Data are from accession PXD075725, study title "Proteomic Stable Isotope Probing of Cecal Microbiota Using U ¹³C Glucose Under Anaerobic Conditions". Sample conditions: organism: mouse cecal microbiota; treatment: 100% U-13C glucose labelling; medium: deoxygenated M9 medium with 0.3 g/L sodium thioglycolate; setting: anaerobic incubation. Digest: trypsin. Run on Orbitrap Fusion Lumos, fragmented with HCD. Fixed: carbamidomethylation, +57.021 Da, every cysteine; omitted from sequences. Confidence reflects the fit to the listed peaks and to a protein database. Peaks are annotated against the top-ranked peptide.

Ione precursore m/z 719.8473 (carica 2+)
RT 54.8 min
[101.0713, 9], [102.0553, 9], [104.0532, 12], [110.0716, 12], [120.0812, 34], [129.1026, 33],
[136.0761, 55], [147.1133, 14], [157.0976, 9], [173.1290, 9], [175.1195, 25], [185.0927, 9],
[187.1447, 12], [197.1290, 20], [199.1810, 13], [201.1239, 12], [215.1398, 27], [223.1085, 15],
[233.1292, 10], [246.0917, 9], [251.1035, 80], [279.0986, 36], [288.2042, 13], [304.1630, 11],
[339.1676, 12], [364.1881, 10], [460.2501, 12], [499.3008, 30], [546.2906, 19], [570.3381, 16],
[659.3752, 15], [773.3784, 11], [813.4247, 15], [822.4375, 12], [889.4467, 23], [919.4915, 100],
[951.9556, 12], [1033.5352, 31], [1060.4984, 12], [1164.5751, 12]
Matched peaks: a1 (102.0553); M immonium (104.0532); F immonium (120.0812); y1-18 (129.1026); y1 (147.1133); a2 (215.1398); b3-18 (339.1676)
Likeliest peptide: ELNADGMVVDFTK
Certainty: 60%
Measured neutral mass: 1437.680 Da